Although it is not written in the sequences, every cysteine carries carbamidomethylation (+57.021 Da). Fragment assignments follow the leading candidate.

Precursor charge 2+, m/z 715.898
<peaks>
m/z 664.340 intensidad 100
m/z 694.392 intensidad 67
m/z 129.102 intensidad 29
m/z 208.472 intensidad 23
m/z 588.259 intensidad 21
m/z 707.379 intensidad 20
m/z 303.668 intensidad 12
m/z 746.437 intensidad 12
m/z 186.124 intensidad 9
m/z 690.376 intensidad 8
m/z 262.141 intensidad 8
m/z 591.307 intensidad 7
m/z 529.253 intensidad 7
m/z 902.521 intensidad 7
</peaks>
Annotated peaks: 262.141 = y2, 591.307 = y5, 690.376 = y6, 902.521 = y8, 186.124 = b2, 529.253 = b5, 129.102 = y1-H2O, 707.379 = precursor-NH3++
Peptide: KGDEVIVVTGK[Carbamyl]DK
Estimated confidence: 0.35
Other possibilities: another sequence or form (prob. 0.65)

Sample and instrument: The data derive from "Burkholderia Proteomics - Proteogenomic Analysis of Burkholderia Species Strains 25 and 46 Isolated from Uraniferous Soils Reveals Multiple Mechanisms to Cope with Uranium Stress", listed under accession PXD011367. Biological source: Burkholderia sp. H5.7(2011). Proteins were digested with trypsin. Analysis was carried out on Q Exactive.